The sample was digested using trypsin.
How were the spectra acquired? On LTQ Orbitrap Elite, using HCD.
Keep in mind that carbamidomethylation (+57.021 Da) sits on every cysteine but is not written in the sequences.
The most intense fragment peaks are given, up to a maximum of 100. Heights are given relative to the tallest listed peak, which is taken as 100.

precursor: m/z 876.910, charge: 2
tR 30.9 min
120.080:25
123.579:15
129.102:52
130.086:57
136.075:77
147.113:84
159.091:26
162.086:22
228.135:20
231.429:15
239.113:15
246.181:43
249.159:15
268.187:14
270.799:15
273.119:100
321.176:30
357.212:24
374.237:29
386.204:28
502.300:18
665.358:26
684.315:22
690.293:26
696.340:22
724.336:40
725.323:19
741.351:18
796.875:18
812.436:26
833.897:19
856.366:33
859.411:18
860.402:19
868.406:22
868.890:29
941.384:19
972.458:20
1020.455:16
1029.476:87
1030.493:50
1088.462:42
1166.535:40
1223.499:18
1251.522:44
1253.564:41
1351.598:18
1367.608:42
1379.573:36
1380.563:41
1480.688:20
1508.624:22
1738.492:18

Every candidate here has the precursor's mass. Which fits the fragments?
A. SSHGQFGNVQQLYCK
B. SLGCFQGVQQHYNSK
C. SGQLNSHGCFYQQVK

The answer is SGQLNSHGCFYQQVK, option C. The b and y ions that match come to 1 for A, 1 for B and 21 for C.

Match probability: 0.99
Fragment ions: 120.080 = imm(F), 129.102 = y1-H2O+, 130.086 = y1-NH3+, 136.075 = imm(Y), 147.113 = y1+, 228.135 = LN internal, 246.181 = y2+, 273.119 = b3+, 357.212 = y3-NH3+, 374.237 = y3+, 386.204 = b4+, 502.300 = y4+, 665.358 = y5+, 684.315 = y11++, 690.293 = b12++, 696.340 = a7+, 724.336 = b7+, 812.436 = y6+, 868.406 = p-NH3++, 941.384 = b9+, 972.458 = y7+, 1029.476 = y8+, 1088.462 = b10+, 1166.535 = y9+, 1251.522 = b11+, 1253.564 = y10+, 1367.608 = y11+, 1379.573 = b12+, 1480.688 = y12+